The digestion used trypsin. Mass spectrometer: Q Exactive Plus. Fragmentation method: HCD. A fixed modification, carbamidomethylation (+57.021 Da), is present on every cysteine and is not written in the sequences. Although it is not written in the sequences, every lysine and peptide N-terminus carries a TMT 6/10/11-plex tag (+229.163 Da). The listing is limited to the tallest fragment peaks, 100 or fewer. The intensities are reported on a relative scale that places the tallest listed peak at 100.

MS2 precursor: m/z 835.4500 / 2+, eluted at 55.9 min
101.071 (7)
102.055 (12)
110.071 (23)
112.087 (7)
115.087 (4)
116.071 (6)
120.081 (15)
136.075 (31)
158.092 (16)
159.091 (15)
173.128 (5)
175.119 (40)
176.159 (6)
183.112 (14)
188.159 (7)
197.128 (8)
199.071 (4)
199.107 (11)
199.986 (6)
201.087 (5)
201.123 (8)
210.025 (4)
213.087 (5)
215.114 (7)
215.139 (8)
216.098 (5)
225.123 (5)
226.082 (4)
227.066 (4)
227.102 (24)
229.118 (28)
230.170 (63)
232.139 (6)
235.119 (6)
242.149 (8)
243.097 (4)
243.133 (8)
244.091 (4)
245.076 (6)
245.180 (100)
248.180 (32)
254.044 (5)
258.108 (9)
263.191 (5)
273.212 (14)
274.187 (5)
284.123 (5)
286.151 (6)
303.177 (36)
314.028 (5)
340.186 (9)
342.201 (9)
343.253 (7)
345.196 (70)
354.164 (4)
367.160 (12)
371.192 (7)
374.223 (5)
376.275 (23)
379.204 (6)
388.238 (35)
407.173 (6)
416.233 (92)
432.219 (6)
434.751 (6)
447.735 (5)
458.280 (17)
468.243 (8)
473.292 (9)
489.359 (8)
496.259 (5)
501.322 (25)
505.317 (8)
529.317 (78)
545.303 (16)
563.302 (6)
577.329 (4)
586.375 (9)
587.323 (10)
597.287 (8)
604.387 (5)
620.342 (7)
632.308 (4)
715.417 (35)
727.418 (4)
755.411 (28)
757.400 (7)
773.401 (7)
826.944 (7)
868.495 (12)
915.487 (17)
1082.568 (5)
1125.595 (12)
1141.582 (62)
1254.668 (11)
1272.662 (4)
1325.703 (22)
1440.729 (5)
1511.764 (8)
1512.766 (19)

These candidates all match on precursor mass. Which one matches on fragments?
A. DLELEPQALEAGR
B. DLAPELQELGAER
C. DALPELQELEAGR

Option: C; peptide: DALPELQELEAGR. Matched ions (b and y): 10 for A, 12 for B and 15 for C.

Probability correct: 99%
Peak annotations: 175.119 (y1 +R); 232.139 (y2 +G); 303.177 (y3 +A); 432.219 (y4 +E); 545.303 (y5 +L); 915.487 (y8 +LQE); 1141.582 (y10 +PE); 1254.668 (y11 +L); 1325.703 (y12 +A); 345.196 (b1 +D); 416.233 (b2 +A); 529.317 (b3 +L); 755.411 (b5 +PE); 868.495 (b6 +L); 1125.595 (b8 +QE); 158.092 (y1-NH3); 215.114 (y2-NH3); 286.151 (y3-NH3); 388.238 (a2); 501.322 (a3); 727.418 (a5); 199.107 (int(PE-CO)); 201.087 (int(EA)); 215.139 (int(EL-CO)); 225.123 (int(EL-H2O)); 227.102 (int(PE)); 242.149 (int(LQ)); 243.133 (int(EL)); 258.108 (int(QE)); 340.186 (int(LPE)); 371.192 (int(ELQ)); 468.243 (int(PELQ)); 597.287 (int(PELQE)); 101.071 (Imm-Q); 102.055 (Imm-E); 112.087 (Imm-R-NH3); 230.170 (intact tag)